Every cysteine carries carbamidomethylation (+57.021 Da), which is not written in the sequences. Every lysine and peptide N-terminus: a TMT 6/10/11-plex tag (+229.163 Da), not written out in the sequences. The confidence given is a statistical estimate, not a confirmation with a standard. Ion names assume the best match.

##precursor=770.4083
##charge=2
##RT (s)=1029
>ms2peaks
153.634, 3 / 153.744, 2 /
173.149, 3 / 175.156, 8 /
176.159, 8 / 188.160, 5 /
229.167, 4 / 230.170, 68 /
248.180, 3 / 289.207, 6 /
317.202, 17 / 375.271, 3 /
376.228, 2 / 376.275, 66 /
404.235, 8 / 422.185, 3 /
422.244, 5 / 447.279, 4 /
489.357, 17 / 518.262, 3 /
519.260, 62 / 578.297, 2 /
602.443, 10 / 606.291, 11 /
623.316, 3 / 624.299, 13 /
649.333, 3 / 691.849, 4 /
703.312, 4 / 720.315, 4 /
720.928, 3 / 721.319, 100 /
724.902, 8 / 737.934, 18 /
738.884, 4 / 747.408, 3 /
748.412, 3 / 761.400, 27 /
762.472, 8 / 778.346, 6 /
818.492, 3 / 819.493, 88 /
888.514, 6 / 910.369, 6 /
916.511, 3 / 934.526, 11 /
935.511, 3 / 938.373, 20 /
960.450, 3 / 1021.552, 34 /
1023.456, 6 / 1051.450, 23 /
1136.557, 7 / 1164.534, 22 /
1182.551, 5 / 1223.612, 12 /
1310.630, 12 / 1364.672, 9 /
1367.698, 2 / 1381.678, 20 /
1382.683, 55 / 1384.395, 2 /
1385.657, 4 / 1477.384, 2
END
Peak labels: 376.28 -> y1 +K | 489.36 -> y2 +I | 602.44 -> y3 +L | 762.47 -> y4 +C | 819.49 -> y5 +G | 934.53 -> y6 +N(+0.98) | 1021.55 -> y7 +S | 1223.61 -> y9 +SD | 317.20 -> b1 +S | 404.24 -> b2 +S | 519.26 -> b3 +D | 606.29 -> b4 +S | 721.32 -> b5 +N(+0.98) | 778.35 -> b6 +G | 938.37 -> b7 +C | 1051.45 -> b8 +L | 1164.53 -> b9 +I | 703.31 -> b5-H2O | 289.21 -> a1 | 578.30 -> a4 | 1023.46 -> a8 | 761.40 -> precursor-H2O²⁺ | 230.17 -> whole tag
ID: SSDSN(+0.98)GCLIK - very strong
Formula: C58[13C]8H112N14[15N]2O23S; Explained intensity: 71%; Backbone bonds with an ion: 9 of 9; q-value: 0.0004; Taxon: Gallus gallus; Measured neutral mass: 1538.802 Da

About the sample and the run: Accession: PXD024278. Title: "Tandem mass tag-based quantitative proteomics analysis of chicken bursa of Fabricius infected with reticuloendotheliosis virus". Sample: Gallus gallus. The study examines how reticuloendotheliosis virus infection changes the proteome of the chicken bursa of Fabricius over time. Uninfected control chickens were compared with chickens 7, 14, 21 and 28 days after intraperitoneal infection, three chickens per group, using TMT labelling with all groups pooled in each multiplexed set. Conditions of this sample: strain: specific-pathogen-free chicken; material: bursa of Fabricius; fraction: 5. Protein cleavage by trypsin. Spectra were acquired by HCD fragmentation; the instrument was Q Exactive Plus.